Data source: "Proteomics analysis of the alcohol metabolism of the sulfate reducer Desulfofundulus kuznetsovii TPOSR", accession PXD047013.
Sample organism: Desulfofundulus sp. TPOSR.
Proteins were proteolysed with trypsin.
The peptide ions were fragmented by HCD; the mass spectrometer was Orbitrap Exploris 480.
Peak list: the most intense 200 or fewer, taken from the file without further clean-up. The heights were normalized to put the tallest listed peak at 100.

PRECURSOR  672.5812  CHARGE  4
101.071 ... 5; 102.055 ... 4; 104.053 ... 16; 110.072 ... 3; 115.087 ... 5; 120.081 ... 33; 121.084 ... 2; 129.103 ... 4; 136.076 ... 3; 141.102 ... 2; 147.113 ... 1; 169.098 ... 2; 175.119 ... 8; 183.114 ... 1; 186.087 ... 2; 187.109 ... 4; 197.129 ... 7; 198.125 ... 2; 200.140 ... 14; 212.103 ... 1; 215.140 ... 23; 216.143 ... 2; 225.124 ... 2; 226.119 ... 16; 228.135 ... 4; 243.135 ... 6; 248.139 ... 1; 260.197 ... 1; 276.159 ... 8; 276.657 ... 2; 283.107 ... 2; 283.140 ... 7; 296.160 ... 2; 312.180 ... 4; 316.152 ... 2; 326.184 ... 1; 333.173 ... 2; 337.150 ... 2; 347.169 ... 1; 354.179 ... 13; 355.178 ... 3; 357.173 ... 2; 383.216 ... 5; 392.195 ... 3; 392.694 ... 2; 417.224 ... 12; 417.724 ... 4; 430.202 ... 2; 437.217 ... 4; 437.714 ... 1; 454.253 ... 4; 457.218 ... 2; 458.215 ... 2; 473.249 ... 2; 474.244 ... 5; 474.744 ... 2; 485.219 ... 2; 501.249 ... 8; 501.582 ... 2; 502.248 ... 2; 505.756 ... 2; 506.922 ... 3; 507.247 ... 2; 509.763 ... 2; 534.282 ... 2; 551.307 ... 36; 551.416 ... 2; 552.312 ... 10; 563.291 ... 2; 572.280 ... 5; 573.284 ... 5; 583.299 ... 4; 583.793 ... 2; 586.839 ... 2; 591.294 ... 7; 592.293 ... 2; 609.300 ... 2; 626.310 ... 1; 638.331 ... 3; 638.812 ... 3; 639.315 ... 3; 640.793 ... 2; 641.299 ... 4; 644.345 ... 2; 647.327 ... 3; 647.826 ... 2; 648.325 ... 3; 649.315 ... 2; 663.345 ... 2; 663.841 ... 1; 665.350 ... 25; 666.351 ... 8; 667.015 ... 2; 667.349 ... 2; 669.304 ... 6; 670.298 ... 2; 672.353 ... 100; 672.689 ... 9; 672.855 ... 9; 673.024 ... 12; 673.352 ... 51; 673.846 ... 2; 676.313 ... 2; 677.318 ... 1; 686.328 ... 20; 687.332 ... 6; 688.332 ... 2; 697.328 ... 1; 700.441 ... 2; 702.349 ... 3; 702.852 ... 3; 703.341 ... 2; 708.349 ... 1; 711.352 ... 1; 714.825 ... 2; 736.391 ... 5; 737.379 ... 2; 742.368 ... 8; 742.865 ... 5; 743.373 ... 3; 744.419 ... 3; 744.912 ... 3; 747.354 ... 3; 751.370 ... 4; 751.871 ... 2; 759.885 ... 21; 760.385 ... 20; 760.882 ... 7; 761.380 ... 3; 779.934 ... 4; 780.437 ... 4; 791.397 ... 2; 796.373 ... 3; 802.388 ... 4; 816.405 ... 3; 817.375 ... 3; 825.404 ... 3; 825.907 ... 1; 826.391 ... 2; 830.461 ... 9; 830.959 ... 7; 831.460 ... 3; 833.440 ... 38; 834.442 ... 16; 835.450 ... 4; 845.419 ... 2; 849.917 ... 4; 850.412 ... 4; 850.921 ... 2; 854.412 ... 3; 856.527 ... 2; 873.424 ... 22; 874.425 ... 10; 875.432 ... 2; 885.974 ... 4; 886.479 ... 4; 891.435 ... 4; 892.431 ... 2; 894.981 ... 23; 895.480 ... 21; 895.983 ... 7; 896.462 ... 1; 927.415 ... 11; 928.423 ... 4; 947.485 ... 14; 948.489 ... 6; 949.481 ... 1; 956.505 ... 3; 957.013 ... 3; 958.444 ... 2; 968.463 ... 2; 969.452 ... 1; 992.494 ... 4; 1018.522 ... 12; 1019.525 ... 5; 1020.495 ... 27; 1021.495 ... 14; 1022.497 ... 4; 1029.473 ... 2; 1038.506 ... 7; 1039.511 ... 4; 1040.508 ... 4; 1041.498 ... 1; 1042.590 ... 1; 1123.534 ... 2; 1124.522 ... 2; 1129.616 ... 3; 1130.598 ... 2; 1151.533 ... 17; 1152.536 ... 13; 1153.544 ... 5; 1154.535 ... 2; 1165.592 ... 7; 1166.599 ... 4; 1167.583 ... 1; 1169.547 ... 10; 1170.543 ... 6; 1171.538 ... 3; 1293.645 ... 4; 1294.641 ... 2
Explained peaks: 175.12 is y_1, 312.18 is y_2, 383.22 is y_3, 454.25 is y_4, 551.31 is y_5, 276.16 is y_5^2, 665.35 is y_6, 736.39 is y_7, 833.44 is y_8, 417.22 is y_8^2, 947.49 is y_9, 474.24 is y_9^2, 1018.52 is y_10, 509.76 is y_10^2, 1165.59 is y_11, 583.30 is y_11^2, 1293.65 is y_12, 647.33 is y_12^2, 711.35 is y_13^2, 759.89 is y_14^2, 506.92 is y_14^3, 825.40 is y_15^2, 243.14 is b_2, 609.30 is b_6, 891.44 is b_9, 1038.51 is b_10, 1169.55 is b_11, 534.28 is y_5-NH3, 501.25 is y_10-NH3^2, 638.81 is y_12-NH3^2, 751.37 is y_14-NH3^2, 225.12 is b_2-H2O, 296.16 is b_3-H2O, 591.29 is b_6-H2O, 802.39 is b_8-H2O, 873.42 is b_9-H2O, 437.22 is b_9-H2O^2, 1020.50 is b_10-H2O, 1151.53 is b_11-H2O, 826.39 is b_15-H2O^2, 102.06 is a_1, 215.14 is a_2, 141.10 is internal PA-CO, 169.10 is internal PA, 186.09 is internal NA, 198.13 is internal PQ-CO, 212.10 is internal PN, 226.12 is internal PQ, 283.14 is internal PNA, 354.18 is internal PQQ, 485.22 is internal MPQQ, 686.33 is internal PQQFAN, 101.07 is immonium Q, 104.05 is immonium M, 110.07 is immonium H, 120.08 is immonium F, 121.08 is immonium F+i, 216.14 is a_2+i, 417.72 is y_8^2+i, 474.74 is y_9^2+i, 552.31 is y_5+i, 592.29 is b_6-H2O+i, 639.32 is y_12-NH3^2+i, 647.83 is y_12^2+i, 648.33 is y_12^2+2i, 666.35 is y_6+i, 667.35 is y_6+2i, 687.33 is internal PQQFAN+i, 688.33 is internal PQQFAN+2i, 751.87 is y_14-NH3^2+i, 760.39 is y_14^2+i, 760.88 is y_14^2+2i, 761.38 is y_14^2+3i, 825.91 is y_15^2+i, 834.44 is y_8+i, 835.45 is y_8+2i, 874.43 is b_9-H2O+i, 875.43 is b_9-H2O+2i, 892.43 is b_9+i, 948.49 is y_9+i, 1019.53 is y_10+i, 1021.50 is b_10-H2O+i, 1022.50 is b_10-H2O+2i, 1039.51 is b_10+i, 1040.51 is b_10+2i, 1152.54 is b_11-H2O+i, 1153.54 is b_11-H2O+2i, 1166.60 is y_11+i, 1170.54 is b_11+i, 1171.54 is b_11+2i, 1294.64 is y_12+i
Rank 1: ELAASHPNAFMPQQFANPANPAAHR
Estimated probability: 0.99
Mods: none
Calculated monoisotopic mass: 2686.2823 Da
Precursor mass error: +5.0 ppm
Intensity explained: 57%
Backbone bonds with an ion: 18 of 24
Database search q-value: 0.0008
Neutral mass: 2686.296 Da
Specificity: one end was not made by the enzyme